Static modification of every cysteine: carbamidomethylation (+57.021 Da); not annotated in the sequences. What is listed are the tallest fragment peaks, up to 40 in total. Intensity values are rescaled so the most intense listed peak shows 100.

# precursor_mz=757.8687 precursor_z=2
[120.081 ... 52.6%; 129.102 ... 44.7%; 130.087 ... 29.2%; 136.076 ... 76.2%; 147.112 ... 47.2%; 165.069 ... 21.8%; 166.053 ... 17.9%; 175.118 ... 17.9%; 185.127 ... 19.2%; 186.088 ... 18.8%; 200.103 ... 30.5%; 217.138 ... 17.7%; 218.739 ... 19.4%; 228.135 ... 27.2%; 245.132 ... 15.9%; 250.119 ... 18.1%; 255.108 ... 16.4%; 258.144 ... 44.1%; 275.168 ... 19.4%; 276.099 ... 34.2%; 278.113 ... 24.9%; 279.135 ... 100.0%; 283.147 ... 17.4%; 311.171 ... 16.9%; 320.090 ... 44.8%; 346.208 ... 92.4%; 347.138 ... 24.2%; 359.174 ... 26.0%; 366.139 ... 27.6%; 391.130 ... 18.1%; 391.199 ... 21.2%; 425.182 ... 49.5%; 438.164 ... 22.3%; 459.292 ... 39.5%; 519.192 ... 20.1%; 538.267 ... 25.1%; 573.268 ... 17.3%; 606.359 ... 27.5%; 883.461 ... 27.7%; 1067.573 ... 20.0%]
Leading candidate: GDM[+15.9949]QAINYFIAQK
Posterior probability: 99%
Modifications: oxidation on M3
Formula: C67H103N17O21S
Mass error: -0.4 ppm
Share of listed intensity explained: 70%
Cleavages seen: 9 of 12
Protein match: Protein QmcA (PMI2170, B4F1N8)
Protein positions: 246-258
Species: Proteus mirabilis
Precursor neutral mass: 1513.723 Da
Fragment assignments: y3 = 346.208; Y immonium = 136.076; F immonium = 120.081; NYF internal = 425.182; y1 = 147.112; b3 = 320.090; y1-H2O = 129.102; y2-NH3 = 258.144; y4 = 459.292; M[+15.9949]Q internal = 276.099; QA internal = 200.103; y1-NH3 = 130.087; y7 = 883.461; y5 = 606.359; IN internal = 228.135; INYF internal = 538.267; NY internal = 278.113; M[+15.9949]QA internal = 347.138; INY internal = 391.199; b5 = 519.192; y9 = 1067.573; y2 = 275.168; AI internal = 185.127; NY-CO internal = 250.119; DM[+15.9949]Q internal = 391.130

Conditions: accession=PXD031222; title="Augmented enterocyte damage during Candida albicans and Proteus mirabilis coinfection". Organisms in this study: Candida albicans and Proteus mirabilis HI4320. Sample details: strain: HI4320; medium: KBM cell culture medium; treatment: none (unconditioned medium); time: 5 h. enzyme=trypsin. Acquisition instrument: Q Exactive HF.